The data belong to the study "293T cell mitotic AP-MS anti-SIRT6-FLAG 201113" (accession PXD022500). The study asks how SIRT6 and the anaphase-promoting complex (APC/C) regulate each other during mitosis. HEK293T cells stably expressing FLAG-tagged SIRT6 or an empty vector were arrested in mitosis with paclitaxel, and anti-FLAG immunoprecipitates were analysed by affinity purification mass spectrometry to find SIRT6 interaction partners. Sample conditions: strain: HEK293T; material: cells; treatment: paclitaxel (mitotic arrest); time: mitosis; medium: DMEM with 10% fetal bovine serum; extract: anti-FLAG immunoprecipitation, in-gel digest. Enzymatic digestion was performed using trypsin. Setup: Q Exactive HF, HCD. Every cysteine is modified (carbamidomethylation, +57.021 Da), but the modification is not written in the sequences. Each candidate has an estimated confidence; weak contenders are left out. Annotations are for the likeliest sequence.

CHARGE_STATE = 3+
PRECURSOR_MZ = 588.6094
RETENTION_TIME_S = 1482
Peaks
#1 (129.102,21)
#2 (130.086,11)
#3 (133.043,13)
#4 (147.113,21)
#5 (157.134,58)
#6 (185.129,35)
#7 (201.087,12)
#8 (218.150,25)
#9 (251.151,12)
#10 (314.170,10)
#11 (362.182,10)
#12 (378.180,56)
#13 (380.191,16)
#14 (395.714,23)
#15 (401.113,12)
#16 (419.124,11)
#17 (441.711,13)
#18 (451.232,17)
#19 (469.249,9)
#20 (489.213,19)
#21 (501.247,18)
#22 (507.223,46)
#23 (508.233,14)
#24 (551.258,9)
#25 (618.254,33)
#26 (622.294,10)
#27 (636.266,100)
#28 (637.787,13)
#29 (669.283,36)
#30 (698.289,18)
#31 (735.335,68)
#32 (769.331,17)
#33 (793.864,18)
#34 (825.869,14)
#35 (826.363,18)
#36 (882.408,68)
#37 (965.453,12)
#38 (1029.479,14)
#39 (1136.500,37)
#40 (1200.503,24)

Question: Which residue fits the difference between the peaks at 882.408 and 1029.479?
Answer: The spacing of 147.071 matches phenylalanine (F), whose residue mass is 147.068.

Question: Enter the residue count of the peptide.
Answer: The peptide is 15 residues long.

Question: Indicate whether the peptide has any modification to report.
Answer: Yes, the peptide carries oxidation on M8.

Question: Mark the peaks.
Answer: 147.113 -> y1 +K, 218.150 -> y2 +A, 378.180 -> y3 +C, 507.223 -> y4 +E, 636.266 -> y5 +E, 735.335 -> y6 +V, 1200.503 -> y10, 669.283 -> y11^2 +H, 825.869 -> y14^2 +AEL, 185.129 -> b2 +LA, 314.170 -> b3 +E, 882.408 -> b8, 441.711 -> b8^2, 1029.479 -> b9 +F, 129.102 -> y1-H2O, 130.086 -> y1-NH3, 489.213 -> y4-H2O, 618.254 -> y5-H2O, 1136.500 -> y10-CH4SO, 793.864 -> y14-CH4SO^2, 157.134 -> a2, 201.087 -> int AE, 251.151 -> int LH, 362.182 -> int ELH-H2O, 380.191 -> int ELH, 401.113 -> int EEC-H2O, 419.124 -> int EEC, 451.232 -> int AELH, 133.043 -> C(cam) immonium

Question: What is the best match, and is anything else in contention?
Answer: LAELHGNM[Oxidation]FVEECAK, probability 99%

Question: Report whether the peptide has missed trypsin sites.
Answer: Count: 0.

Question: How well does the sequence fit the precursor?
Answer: Error in ppm: +2.6 (calculated m/z 588.6079).

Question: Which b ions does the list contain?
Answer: b2, b3, b8 and b9.